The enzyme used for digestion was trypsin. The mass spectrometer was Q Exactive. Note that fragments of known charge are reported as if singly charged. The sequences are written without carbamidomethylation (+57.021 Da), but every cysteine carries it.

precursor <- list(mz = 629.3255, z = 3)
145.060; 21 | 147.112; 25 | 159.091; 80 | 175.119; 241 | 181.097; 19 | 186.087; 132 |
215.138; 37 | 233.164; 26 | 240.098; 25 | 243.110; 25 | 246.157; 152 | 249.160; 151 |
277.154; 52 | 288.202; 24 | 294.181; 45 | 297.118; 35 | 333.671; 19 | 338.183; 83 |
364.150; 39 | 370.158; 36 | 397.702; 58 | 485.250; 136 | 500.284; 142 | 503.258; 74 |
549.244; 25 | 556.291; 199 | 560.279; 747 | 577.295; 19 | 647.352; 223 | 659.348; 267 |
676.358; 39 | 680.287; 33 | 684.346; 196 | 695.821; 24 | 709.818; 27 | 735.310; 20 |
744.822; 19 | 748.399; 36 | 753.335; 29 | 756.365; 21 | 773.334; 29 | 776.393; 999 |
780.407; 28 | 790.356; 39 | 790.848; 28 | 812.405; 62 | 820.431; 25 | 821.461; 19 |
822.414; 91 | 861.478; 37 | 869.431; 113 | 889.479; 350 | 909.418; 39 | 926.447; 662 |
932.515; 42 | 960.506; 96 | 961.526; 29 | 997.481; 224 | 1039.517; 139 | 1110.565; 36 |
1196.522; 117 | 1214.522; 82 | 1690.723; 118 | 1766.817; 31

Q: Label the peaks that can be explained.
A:
y1 +R 175.119
y2 +Y 338.183
y3 +F 485.250
y4 +A 556.291
y5 +Q 684.346
y6 +Q 812.405
y7 +G 869.431
y8 +G 926.447
y9 +A 997.481
y10 +L 1110.565
b4 500.284
b5 +F 647.352
b6 +E 776.393
b7 +L 889.479
b8 +A 960.506
y8-NH3 909.418
a6 748.399
a7 861.478
a8 932.515
int. GQ 186.087
int. LT 215.138
int. GGQ 243.110

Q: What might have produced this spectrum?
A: RLTEFELAGGQQAFYR (secure, 99%)

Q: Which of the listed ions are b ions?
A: b4, b5, b6, b7 and b8.

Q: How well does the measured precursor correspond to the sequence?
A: Calculation gives m/z 629.3234, hence an error of +3.4 ppm.